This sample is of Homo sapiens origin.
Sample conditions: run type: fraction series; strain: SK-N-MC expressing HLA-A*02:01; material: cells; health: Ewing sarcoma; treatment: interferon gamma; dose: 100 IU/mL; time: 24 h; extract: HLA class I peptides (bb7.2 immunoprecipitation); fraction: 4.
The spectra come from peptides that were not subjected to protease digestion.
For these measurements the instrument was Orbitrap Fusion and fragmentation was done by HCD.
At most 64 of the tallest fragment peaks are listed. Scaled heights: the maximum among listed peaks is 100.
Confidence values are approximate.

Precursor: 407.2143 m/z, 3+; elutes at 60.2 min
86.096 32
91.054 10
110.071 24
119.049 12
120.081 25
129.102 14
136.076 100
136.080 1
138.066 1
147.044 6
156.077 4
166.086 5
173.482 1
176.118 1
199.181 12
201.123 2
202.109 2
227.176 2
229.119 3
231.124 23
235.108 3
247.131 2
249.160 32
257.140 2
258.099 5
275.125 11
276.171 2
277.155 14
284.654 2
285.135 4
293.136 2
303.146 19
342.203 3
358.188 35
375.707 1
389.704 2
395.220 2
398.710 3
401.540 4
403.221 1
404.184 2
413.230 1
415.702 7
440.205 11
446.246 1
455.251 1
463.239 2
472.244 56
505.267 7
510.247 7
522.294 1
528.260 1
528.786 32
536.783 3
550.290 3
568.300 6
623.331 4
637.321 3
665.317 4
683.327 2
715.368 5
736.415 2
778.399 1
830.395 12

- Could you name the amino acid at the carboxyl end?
  Phenylalanine (F)

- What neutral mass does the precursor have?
  Evaluating 3 × (m/z − 1.00728) gives 1218.621 Da.

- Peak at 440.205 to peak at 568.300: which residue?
  The two peaks differ by 128.095; this matches lysine (K), residue mass 128.095.

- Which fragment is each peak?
  166.086 is y1+ | 303.146 is y2+ | 440.205 is y3+ | 568.300 is y4+ | 284.654 is y4++ | 715.368 is y5+ | 358.188 is y5++ | 830.395 is y6+ | 415.702 is y6++ | 472.244 is y7++ | 528.786 is y8++ | 277.155 is b2+ | 505.267 is b4+ | 285.135 is y2-H2O+ | 550.290 is y4-H2O+ | 463.239 is y7-H2O++ | 249.160 is a2+ | 401.540 is parent-NH3+++ | 199.181 is int LI-CO | 201.123 is int ID-CO | 227.176 is int LI | 229.119 is int ID | 247.131 is int HH-CO | 275.125 is int HH | 276.171 is int FK | 342.203 is int LID | 403.221 is int KHH | 413.230 is int FKH | 528.260 is int DFKH | 86.096 is imm(L/I) | 110.071 is imm(H) | 120.081 is imm(F) | 136.076 is imm(Y)

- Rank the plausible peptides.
  YLIDFKHHF
Reliability: 99%

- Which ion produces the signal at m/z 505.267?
  The identity of the m/z 505.267 peak is b4+: the first 4 residues (YLID), charge 1+.

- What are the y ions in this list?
  y1, y2, y3, y4, y5, y6, y7 and y8.